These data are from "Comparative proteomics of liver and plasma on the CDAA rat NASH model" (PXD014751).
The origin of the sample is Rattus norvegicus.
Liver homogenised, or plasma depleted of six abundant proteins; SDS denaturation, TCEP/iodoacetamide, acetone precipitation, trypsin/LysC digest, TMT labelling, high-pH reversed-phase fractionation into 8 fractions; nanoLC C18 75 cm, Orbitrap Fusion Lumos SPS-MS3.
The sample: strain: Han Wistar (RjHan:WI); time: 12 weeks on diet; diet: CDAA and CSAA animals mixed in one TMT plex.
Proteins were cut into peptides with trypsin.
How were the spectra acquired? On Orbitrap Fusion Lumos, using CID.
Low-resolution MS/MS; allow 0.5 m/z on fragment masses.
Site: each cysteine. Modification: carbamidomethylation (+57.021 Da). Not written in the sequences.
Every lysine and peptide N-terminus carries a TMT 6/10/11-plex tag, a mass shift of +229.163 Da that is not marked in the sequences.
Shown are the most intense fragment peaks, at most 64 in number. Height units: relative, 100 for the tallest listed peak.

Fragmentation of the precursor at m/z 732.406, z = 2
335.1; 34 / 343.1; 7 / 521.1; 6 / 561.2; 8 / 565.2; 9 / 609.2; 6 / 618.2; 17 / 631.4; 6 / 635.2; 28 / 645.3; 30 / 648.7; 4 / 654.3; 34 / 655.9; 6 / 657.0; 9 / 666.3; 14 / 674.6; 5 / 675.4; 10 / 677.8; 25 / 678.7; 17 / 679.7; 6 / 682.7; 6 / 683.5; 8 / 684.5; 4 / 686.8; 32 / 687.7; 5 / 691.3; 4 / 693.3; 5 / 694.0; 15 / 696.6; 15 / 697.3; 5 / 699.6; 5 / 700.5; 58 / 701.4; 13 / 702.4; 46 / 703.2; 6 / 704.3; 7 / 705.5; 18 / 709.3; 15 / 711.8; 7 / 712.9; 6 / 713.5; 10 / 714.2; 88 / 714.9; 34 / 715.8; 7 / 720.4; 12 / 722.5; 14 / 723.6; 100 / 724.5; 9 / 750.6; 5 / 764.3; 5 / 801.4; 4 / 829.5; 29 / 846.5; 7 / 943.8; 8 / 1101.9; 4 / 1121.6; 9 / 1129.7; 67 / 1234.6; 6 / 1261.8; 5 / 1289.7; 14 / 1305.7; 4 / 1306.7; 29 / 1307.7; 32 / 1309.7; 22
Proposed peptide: IKENGECR (0.95)
Modifications: only the fixed ones
Calculated mass: 1462.7968 Da
Explained intensity: 40%
Bond coverage: 6 of 7
Precursor neutral mass: 1462.797 Da
Stretches of unproven order: G5-E6
Ions assigned:
* 335.1 = y(2)
* 343.1 = b(1)
* 521.1 = y(4)
* 561.2 = y(7)++
* 618.2 = y(5)-NH3
* 635.2 = y(5)
* 645.3 = b(7)++
* 683.5 = b(2)-NH3
* 684.5 = b(2)-NH3 isotope
* 700.5 = b(2)
* 701.4 = b(2) isotope
* 723.6 = p-H2O++
* 764.3 = y(6)
* 829.5 = b(3)
* 1121.6 = y(7)
* 1129.7 = b(6)
* 1289.7 = b(7)